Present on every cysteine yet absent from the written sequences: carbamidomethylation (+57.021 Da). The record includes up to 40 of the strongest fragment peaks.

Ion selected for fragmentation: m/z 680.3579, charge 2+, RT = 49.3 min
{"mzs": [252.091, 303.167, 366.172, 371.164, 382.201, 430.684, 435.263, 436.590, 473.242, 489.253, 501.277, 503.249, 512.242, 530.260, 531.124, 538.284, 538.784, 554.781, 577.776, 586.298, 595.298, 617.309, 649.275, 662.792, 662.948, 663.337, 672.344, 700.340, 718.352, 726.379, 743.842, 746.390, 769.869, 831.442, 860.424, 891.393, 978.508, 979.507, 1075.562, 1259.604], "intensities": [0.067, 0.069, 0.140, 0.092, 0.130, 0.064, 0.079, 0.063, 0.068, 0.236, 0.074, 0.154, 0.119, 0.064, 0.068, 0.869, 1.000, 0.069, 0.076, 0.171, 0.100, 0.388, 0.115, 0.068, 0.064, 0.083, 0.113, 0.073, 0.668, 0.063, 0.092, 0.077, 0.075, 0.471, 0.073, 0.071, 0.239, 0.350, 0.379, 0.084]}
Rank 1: LGNPFLTQWQR
Conf.: 99%
Formula: C63H94N18O16 | Share of listed intensity explained: 63% | Bonds covered: 6 of 10 | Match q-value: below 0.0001 | Neutral mass: 1358.701 Da
Peak assignments: 489.253 = y3, 512.242 = b5-NH3, 538.284 = y8++, 538.784 = y8++ 13C, 586.298 = y9-H2O++, 617.309 = y4, 718.352 = y5, 726.379 = b7-NH3, 831.442 = y6, 978.508 = y7, 1075.562 = y8

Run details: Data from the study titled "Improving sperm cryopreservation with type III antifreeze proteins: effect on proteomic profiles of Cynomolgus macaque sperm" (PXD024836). Recorded for this sample: organism: Macaca fascicularis; material: sperm. The protease used was trypsin. The instrument in this experiment was timsTOF Pro.